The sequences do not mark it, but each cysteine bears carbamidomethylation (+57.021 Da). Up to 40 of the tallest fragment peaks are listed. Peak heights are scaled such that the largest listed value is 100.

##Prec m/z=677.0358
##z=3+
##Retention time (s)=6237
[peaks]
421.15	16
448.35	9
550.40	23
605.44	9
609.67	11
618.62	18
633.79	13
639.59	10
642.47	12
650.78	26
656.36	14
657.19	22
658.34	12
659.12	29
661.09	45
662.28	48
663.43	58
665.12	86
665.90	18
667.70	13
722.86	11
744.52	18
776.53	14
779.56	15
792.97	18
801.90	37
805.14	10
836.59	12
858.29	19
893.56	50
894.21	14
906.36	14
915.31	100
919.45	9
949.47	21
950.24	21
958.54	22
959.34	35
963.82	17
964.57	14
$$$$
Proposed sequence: no peptide assigned

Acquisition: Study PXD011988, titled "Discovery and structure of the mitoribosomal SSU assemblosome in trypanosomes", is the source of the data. The sample was prepared from Trypanosoma brucei brucei TREU927. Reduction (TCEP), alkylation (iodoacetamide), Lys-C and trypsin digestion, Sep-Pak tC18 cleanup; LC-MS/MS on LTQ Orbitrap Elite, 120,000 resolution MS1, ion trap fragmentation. Sample details: strain: TREU927; material: affinity-purified mitoribosomal small subunit assembly intermediate. Protease used: trypsin. The instrument was LTQ Orbitrap Elite. The fragment scans are low resolution (about ±0.5 m/z).